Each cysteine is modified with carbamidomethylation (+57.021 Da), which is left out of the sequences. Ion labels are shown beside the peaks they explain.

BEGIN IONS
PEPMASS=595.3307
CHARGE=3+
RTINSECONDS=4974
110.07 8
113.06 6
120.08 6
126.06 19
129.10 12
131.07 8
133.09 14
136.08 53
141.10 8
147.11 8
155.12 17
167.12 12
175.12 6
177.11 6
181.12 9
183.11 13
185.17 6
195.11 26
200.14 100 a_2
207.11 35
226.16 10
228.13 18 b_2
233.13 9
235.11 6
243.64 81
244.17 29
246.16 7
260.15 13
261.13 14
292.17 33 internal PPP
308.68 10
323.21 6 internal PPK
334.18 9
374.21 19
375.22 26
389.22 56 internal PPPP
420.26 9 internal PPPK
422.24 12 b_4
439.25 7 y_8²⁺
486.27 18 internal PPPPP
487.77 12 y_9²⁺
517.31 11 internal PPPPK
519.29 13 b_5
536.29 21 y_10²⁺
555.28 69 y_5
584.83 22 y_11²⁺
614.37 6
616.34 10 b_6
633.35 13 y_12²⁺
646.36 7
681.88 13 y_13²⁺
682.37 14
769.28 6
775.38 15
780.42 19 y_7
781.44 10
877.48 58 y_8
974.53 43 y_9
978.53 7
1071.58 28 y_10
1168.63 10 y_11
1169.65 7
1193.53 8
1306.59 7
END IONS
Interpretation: NIPPPPPPPPPKPPLND (prob. 99%)
Mods: none
Formula: C85H130N20O22
Error: +1.9 ppm
Explained intensity: 51%
Protein's organism: Saccharomyces cerevisiae
Observed mass: 1782.970 Da
Peptide ends: one end was not made by the enzyme
Residues whose order the peaks leave open: N1-I2, P11-K12, P13-D17

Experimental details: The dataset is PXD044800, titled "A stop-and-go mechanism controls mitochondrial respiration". The analysed material came from Saccharomyces cerevisiae. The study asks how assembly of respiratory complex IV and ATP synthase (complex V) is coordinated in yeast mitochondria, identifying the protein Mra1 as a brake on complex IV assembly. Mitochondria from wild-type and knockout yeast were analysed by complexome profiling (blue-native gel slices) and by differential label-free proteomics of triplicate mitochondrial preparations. Experimental condition: material: mitochondria. Proteolysis was carried out with trypsin. The instrument in this experiment was Orbitrap Exploris 480.